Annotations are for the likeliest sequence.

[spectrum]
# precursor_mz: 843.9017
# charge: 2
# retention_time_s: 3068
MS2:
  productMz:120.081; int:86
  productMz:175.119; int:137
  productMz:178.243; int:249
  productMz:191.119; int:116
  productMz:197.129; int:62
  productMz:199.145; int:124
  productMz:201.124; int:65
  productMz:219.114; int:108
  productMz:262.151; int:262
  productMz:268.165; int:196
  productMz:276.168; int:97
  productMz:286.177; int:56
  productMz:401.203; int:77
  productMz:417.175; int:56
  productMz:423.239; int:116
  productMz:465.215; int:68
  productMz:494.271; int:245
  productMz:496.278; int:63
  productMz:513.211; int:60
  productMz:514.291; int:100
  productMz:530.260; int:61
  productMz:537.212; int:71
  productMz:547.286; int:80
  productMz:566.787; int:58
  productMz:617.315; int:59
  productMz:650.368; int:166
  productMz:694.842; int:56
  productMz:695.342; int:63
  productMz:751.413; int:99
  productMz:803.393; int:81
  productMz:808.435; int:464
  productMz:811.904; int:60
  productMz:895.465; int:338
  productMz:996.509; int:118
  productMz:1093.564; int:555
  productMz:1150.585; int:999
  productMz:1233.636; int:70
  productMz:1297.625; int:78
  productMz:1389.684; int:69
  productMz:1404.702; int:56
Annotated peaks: y1+ at 175.12; y2+ at 276.17; y3+ at 423.24; y4+ at 494.27; y6+ at 650.37; y7+ at 751.41; y8+ at 808.44; y9+ at 895.47; y10+ at 996.51; y11+ at 1093.56; y11++ at 547.29; y12+ at 1150.59; y13+ at 1297.63; b2+ at 219.11; b5+ at 537.21; y12-H2O++ at 566.79; a2+ at 191.12; prec-CH4SO++ at 811.90; immonium F at 120.08
Proposed peptide: AFGNM(+15.99)GPTSGTGVAFTR, 0.99
PTMs: oxidation on M5; Elemental formula: C72H111N21O24S; Monoisotopic mass: 1685.7832 Da; Neutral mass: 1685.789 Da; Stretches of unproven order: A1-F2, G3-N4, G12-V13

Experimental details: The sample was sourced from Moorella thermoacetica ATCC 39073. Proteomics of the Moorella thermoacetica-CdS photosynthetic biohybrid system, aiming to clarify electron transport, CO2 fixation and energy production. Recorded for this sample: strain: ATCC 39073. Digest: trypsin. Instrument: Orbitrap Fusion Lumos; fragmentation: HCD.